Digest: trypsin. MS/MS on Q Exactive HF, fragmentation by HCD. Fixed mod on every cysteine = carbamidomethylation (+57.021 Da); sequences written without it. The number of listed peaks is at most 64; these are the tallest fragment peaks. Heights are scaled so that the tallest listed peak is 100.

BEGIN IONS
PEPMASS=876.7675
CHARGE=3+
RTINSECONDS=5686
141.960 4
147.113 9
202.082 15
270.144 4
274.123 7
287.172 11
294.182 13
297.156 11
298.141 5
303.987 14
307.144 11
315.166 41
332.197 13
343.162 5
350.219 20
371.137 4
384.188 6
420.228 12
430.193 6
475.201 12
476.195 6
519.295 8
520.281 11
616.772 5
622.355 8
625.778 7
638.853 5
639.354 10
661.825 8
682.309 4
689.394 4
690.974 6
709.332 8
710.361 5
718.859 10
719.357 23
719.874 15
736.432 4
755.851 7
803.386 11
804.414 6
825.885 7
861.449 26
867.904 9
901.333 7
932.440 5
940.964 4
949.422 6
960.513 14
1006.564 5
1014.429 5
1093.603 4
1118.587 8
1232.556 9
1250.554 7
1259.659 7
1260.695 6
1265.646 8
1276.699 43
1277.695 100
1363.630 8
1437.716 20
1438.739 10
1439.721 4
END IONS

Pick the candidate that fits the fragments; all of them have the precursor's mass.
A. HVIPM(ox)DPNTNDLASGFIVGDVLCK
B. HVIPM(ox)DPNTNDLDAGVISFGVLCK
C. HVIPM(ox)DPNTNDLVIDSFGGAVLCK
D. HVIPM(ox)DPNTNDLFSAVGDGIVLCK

D fits best.

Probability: 0.99
Identified fragments: y1 at 147.113; y2 at 307.144; SAVG internal at 315.166; NDL internal at 343.162; b3 at 350.219; y3 at 420.228; y4 at 519.295; b11-H2O++ at 616.772; b11++ at 625.778; y6 at 689.394; b6 at 709.332; b13++ at 755.851; b15-H2O++ at 825.885; y8 at 861.449; y9 at 960.513; y11 at 1118.587; b11 at 1250.554; y12 at 1265.646; b12 at 1363.630